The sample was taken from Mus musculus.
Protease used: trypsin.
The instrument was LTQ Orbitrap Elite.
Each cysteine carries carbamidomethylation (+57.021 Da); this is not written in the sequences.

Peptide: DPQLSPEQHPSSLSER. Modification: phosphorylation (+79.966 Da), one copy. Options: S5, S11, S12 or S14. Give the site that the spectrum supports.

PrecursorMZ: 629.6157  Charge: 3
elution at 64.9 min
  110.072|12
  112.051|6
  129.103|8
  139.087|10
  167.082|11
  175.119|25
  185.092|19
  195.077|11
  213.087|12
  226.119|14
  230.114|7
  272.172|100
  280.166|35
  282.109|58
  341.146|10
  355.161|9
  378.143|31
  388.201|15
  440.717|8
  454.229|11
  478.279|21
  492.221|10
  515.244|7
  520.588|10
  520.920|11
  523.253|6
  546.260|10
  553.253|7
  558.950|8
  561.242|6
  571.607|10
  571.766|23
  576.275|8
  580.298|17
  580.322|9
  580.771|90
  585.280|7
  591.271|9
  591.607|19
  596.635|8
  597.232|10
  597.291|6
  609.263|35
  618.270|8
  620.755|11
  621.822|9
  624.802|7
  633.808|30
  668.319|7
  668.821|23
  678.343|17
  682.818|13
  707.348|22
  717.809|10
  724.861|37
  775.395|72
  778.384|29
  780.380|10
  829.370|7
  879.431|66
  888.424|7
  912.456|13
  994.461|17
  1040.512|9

Putting the modification on S5 matches y11(2+) at 633.808, y6 at 678.343 and y7 at 775.395; putting it on S11 does not. ion(s): y11(2+) at 633.808, y6 at 678.343 and y7 at 775.395 | fits: S5 | does not fit: S12. A modification at S5 accounts for y11(2+) at 633.808, y6 at 678.343 and y7 at 775.395, whereas one at S14 does not. The answer is S5, corresponding to DPQLS(+79.97)PEQHPSSLSER.

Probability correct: 99%
Fragment matches: H immonium at 110.07; y1 at 175.12; a2 at 185.09; b2-H2O at 195.08; b2 at 213.09; b3 at 341.15; internal-PEQ at 355.16; internal-LS(+79.97)P at 378.14; y7(2+) at 388.20; b4 at 454.23; internal-PEQH at 492.22; b5-H3PO4 at 523.25; y10-H2O(2+) at 576.28; y10(2+) at 585.28; y15(3+) at 591.27; y15(3+) 13C at 591.61; y11-H2O(2+) at 624.80; y11(2+) at 633.81; y12-H3PO4(2+) at 668.32; y6 at 678.34; y13-H3PO4(2+) at 724.86; y7 at 775.40; y14-NH3(2+) at 829.37; y8 at 912.46; y9 at 1040.51